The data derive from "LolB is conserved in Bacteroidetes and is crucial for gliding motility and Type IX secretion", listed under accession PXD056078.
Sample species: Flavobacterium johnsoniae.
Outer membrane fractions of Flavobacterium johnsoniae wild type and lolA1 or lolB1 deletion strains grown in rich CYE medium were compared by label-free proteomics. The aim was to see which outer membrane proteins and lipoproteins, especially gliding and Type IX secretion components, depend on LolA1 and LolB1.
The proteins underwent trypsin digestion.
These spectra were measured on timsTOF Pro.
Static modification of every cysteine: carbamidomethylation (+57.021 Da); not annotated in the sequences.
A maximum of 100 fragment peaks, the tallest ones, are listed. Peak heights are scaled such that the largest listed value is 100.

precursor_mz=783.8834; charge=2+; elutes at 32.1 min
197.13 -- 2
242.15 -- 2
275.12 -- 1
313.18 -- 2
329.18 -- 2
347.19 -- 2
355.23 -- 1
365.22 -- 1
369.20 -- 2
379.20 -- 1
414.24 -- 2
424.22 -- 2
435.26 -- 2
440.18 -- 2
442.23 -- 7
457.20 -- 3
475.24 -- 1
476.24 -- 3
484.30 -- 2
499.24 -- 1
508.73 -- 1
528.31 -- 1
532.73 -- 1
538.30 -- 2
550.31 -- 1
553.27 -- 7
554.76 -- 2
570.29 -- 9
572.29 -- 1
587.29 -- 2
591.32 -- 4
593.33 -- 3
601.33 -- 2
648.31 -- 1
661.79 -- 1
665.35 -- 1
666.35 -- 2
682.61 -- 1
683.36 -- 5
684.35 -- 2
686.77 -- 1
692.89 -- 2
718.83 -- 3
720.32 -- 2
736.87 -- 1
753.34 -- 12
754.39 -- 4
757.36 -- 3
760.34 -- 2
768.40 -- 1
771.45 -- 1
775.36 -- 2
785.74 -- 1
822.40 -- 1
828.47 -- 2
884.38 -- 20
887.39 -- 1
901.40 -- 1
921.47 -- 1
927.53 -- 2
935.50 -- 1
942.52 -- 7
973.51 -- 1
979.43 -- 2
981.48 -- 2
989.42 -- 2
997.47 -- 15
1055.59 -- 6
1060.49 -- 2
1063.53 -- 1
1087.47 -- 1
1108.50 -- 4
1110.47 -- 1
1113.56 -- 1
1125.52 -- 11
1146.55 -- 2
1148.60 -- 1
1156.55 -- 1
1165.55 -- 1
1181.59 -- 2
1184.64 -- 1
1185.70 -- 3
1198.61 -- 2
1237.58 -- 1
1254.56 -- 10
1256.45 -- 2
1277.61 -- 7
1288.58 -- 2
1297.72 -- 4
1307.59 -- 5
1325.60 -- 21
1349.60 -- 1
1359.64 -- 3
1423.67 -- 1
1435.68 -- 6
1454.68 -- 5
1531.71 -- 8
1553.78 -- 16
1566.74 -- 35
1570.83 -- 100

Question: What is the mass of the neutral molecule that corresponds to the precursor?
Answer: A neutral mass of 1565.752 Da follows from (m/z − 1.00728) × 2.

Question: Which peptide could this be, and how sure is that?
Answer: IQAEQLMNYEEAK
Assignment confidence: 99%

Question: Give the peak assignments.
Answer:
347.19	y3+
476.24	y4+
753.34	y6+
884.38	y7+
997.47	y8+
499.24	y8++
1125.52	y9+
1254.56	y10+
1325.60	y11+
242.15	b2+
313.18	b3+
442.23	b4+
570.29	b5+
683.36	b6+
1349.60	b11+
329.18	y3-H2O+
1108.50	y9-NH3+
554.76	y9-NH3++
1307.59	y11-H2O+
718.83	y12-NH3++
424.22	b4-H2O+
553.27	b5-NH3+
665.35	b6-H2O+
666.35	b6-NH3+
414.24	a4+
775.36	parent-NH3++
1566.74	parent+

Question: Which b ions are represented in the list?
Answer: b2, b3, b4, b5, b6 and b11.

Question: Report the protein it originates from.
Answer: Uncharacterized protein (SAMN05444388_104122, A0A1M5MC80), residues 46 to 58 (other genes whose proteins hold it: 1).